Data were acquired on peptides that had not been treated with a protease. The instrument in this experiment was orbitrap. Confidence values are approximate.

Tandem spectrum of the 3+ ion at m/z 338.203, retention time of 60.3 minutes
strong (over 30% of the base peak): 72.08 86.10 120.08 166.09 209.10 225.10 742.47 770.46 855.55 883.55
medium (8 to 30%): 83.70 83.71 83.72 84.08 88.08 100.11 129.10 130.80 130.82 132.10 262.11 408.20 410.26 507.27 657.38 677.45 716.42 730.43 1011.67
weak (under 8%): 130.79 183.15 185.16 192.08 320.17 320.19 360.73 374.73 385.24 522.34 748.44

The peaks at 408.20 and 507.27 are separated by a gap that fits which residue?
The gap equals 99.07 and corresponds to valine (V), which has a residue mass of 99.07.

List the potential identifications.
AHQAVKIVF (prob. 99%)

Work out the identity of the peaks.
166.09 y1
209.10 b2
408.20 b4
507.27 b5
748.44 b7
374.73 b7++
730.43 b7-H2O
72.08 imm. V
84.08 imm. K-NH3
86.10 imm. L/I
120.08 imm. F

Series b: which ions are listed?
b2, b4, b5 and b7.

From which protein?
N-acetyl-D-glucosamine kinase (NAGK, Q9UJ70), residues 160 to 168.